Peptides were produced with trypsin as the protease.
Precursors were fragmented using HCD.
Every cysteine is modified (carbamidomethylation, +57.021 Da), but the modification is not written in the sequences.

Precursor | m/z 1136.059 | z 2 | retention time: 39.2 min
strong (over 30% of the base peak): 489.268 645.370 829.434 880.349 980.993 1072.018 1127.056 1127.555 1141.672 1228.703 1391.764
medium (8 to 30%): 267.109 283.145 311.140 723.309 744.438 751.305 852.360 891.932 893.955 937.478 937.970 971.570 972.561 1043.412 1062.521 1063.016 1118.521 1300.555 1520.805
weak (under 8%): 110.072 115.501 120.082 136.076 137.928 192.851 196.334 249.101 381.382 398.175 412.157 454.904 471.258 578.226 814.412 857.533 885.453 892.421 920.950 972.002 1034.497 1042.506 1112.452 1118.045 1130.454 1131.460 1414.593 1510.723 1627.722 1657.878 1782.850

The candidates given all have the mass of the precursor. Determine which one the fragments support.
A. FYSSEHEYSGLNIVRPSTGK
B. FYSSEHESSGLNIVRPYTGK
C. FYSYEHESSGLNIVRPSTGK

A (FYSSEHEYSGLNIVRPSTGK). b and y ions matched in the spectrum: 27 for A, 14 for B and 20 for C.

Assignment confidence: 99%
Fragment assignments:
ion	m/z
immonium H	110.072
immonium F	120.082
immonium Y	136.076
int EH-H2O	249.101
int EH	267.109
a_2	283.145
b_2	311.140
b_3	398.175
y_5-H2O	471.258
y_5	489.268
y_6	645.370
a_6	723.309
y_7	744.438
b_6	751.305
y_15++	829.434
a_7	852.360
y_8	857.533
b_7	880.349
y_16-NH3++	885.453
b_15++	891.932
y_16++	893.955
y_17++	937.478
y_9	971.570
y_18++	980.993
b_18++	1034.497
b_8	1043.412
y_19++	1062.521
b_19++	1063.016
p-H2O++	1127.056
p-NH3++	1127.555
b_9	1130.454
b_9 M+1	1131.460
y_11	1141.672
y_12	1228.703
b_11	1300.555
y_13	1391.764
b_12	1414.593
y_14	1520.805
y_15	1657.878
b_15	1782.850